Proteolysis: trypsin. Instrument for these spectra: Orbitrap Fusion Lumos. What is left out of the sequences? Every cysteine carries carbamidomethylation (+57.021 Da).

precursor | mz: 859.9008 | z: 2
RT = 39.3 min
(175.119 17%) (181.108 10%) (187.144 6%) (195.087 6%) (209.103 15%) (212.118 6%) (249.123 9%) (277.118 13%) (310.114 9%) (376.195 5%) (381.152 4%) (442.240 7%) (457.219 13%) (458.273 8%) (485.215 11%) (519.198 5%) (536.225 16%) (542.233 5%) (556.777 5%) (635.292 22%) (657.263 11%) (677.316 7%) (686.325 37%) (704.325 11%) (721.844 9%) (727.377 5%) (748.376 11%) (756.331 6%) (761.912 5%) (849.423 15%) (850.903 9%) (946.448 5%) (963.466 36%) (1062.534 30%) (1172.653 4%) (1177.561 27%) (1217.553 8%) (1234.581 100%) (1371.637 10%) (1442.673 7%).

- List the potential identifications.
  FEAHGDVNTIVCNSR (99%)

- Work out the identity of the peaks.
  175.119 = y1; 181.108 = internal AH-28; 195.087 = internal HG; 209.103 = internal AH; 249.123 = a2; 277.118 = b2; 310.114 = internal HGD; 376.195 = y3; 381.152 = internal AHGD; 457.219 = a4; 485.215 = b4; 519.198 = y4-17; 536.225 = y4; 542.233 = b5; 635.292 = y5; 657.263 = b6; 677.316 = y12-18^2; 686.325 = y12^2; 721.844 = y13^2; 748.376 = y6; 756.331 = b7; 849.423 = y7; 946.448 = y8-17; 963.466 = y8; 1062.534 = y9; 1177.561 = y10; 1217.553 = y11-17; 1234.581 = y11; 1371.637 = y12; 1442.673 = y13

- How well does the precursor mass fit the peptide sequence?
  Computed m/z 859.8994, giving +1.6 ppm error.

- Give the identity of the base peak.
  m/z 1234.581 is y11: the last 11 residues (GDVNTIVCNSR), charge 1+.

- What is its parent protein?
  Galectin (LGALS1, A0A6J2D2T0), residues 50 to 64.